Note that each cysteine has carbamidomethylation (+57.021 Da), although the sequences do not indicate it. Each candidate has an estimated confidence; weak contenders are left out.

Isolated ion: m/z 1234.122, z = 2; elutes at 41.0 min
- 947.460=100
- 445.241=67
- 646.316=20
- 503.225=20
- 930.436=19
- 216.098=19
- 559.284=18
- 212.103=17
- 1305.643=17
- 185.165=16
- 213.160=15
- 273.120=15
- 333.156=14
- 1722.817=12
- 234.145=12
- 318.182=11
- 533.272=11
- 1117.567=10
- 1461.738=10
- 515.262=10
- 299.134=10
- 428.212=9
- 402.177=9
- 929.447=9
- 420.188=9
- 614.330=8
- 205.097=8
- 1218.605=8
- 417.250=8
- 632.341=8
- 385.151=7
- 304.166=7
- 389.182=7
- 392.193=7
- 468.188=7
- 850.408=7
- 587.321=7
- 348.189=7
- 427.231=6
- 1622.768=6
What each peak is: 185.165 a2, 205.097 int. GF, 212.103 int. NP, 213.160 b2, 216.098 int. SQ, 234.145 y2, 273.120 int. SQG, 299.134 int. SNP, 318.182 int. GFI, 333.156 int. QGF, 348.189 y3, 389.182 int. PGFS, 420.188 int. SQGF, 427.231 y4-H2O, 428.212 y4-NH3, 445.241 y4, 503.225 int. PGFSN, 559.284 y5, 614.330 b6-H2O, 632.341 b6, 646.316 y6, 850.408 y8, 929.447 y9-H2O, 930.436 y9-NH3, 947.460 y9, 1117.567 y11, 1218.605 y12, 1305.643 y13, 1461.738 y15, 1722.817 y17
Best hit: VLSQGFITCGVSTGLPGFSNPNSK - 0.99
Elemental formula: C108H171N29O35S
Bonds covered: 14 of 23
Source protein: Amino acid ABC transporter substrate-binding protein (DYL72_14705, A0A191W3M5)
Location: 33-56
Taxon: Vibrio anguillarum
Measured neutral mass: 2466.229 Da
Order taken from the database: V1-L2, S3-F6, T8-C9, G10-V11, G14-L15, G17-F18, S23-K24

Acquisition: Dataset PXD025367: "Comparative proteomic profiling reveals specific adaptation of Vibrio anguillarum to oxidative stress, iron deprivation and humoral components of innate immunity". Sample species: Vibrio anguillarum. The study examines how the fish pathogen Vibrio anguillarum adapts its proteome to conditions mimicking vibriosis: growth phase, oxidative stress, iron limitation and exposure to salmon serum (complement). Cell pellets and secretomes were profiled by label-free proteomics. Digestion enzyme: trypsin. Acquired on Q Exactive with HCD.